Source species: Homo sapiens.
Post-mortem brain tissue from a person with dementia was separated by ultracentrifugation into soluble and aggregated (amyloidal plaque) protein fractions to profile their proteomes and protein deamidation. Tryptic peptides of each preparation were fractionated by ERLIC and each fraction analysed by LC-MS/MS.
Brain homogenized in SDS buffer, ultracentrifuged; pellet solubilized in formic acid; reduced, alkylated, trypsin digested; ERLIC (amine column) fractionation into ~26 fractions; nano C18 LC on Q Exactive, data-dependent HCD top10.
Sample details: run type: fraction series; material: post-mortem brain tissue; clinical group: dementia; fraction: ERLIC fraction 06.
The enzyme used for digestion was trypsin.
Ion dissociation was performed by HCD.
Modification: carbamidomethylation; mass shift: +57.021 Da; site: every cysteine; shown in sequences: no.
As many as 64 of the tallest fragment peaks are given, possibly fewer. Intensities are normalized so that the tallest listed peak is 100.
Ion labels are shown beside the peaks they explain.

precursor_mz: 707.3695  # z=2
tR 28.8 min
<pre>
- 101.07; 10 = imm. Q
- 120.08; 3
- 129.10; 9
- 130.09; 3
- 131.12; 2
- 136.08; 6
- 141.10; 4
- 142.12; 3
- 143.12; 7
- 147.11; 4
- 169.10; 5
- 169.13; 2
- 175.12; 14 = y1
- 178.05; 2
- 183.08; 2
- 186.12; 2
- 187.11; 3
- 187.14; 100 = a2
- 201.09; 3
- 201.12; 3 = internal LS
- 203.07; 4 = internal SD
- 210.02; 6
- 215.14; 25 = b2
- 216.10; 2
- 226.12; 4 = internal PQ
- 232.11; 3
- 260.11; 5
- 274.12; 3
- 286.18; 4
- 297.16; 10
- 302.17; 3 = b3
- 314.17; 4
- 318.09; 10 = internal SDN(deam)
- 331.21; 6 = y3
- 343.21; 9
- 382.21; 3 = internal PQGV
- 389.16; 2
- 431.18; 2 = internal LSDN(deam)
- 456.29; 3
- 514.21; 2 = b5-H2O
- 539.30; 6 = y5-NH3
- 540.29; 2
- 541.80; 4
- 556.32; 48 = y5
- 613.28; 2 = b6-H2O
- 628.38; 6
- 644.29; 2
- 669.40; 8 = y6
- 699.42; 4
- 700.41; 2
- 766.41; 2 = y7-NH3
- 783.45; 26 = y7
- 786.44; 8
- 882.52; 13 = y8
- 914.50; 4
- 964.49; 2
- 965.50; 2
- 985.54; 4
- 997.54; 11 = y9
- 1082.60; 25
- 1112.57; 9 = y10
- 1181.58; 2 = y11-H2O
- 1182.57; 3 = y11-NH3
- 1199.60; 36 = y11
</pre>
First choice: TLSDN(deam)VNLPQGVR (99%)
Mods: deamidation on N5
Formula: C59H100N18O22
Intensity explained: 66%
Bond coverage: 9 of 12
Protein: Serine/threonine-protein kinase DCLK1 (DCLK1, O15075)
Residues: 94-106
Taxon: Homo sapiens